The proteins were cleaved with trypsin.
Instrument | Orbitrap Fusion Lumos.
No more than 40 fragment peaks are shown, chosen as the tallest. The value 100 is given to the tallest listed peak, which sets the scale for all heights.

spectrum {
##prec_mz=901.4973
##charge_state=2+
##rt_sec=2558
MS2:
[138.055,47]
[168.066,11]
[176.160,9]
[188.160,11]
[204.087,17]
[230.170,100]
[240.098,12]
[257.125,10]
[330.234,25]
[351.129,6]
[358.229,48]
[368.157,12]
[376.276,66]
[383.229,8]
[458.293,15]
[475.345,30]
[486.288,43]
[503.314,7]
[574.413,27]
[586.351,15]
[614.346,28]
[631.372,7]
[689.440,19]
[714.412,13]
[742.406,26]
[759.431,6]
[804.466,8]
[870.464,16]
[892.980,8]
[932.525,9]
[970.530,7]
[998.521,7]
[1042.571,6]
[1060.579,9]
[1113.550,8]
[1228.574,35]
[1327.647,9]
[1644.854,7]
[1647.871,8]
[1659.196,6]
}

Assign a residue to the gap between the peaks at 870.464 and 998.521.
The interval measures 128.057 and matches glutamine (Q), residue mass 128.059.

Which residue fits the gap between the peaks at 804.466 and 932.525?
The step is 128.059; glutamine (Q) has residue mass 128.059 and matches it.

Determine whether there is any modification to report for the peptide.
Yes. Modification list: a TMT 6/10/11-plex tag on the N-terminus, deamidation on N7 and a TMT 6/10/11-plex tag on K11.

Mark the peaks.
mz,ion
230.170,intact tag
257.125,internal-QQ
330.234,a1+
358.229,b1+
376.276,y1+
458.293,a2+
475.345,y2+
486.288,b2+
574.413,y3+
586.351,a3+
614.346,b3+
689.440,y4+
714.412,a4+
742.406,b4+
804.466,y5+
870.464,b5+
892.980,precursor-NH3++
932.525,y6+
970.530,a6+
998.521,b6+
1042.571,y7-H2O+
1060.579,y7+
1113.550,b7+
1228.574,b8+
1327.647,b9+

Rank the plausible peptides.
[+229.1629]-QQQQQQN[+0.9840]DVVK[+229.1629] 99%

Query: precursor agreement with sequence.
The error is +3.6 ppm relative to the theoretical m/z of 901.4941.

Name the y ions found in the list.
y1, y2, y3, y4, y5, y6 and y7.

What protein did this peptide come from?
Ras-related protein Rab-35 (Rab35, Q6PHN9), residues 179 to 189.